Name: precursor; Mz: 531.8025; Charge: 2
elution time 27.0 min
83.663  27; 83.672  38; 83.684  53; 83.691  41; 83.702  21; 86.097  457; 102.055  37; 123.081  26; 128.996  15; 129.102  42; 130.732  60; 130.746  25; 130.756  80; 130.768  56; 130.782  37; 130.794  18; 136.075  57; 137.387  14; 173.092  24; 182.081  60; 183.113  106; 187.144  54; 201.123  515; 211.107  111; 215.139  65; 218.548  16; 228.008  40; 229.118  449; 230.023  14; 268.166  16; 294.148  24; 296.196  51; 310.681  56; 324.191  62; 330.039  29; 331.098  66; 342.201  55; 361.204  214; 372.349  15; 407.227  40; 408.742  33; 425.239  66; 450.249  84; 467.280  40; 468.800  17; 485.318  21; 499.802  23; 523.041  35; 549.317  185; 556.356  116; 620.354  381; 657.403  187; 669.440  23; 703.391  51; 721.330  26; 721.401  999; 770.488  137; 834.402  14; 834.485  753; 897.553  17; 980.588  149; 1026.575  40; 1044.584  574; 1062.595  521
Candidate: EVITAVRKM(+15.99) (confidence 0.99)
Chemical formula: C45H83N13O14S
Monoisotopic mass: 1061.5903 Da
Share of listed intensity explained: 75%
From protein: Collagen alpha-3(VI) chain (COL6A3, P12111)
Position in protein: 507-515
Observed mass: 1061.590 Da
Order taken from the database: none
Fragment annotation:
immonium L/I 86.10
a1 102.06
int. TA 173.09
int. IT-CO 187.14
a2 201.12
b2-H2O 211.11
int. IT 215.14
b2 229.12
y2 294.15
y5++ 310.68
b3-H2O 324.19
b3 342.20
y6++ 361.20
y7-H2O++ 408.74
b4-H2O 425.24
y3 450.25
y8++ 467.28
y4-CH4SO 485.32
parent-CH4SO++ 499.80
y4 549.32
y5-CH4SO 556.36
y5 620.35
y6-CH4SO 657.40
y6-H2O 703.39
y6 721.40
y7-CH4SO 770.49
y7 834.49
b8 897.55
parent 1062.60

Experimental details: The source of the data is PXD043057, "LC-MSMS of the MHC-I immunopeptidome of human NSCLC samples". The sample was taken from Homo sapiens. The sample: material: lung tumor tissue; clinical group: non-small cell lung carcinoma; extract: MHC class I immunoprecipitation (W6/32), eluted peptides. Take into account that no protease digestion was applied to these peptides. Acquired on orbitrap.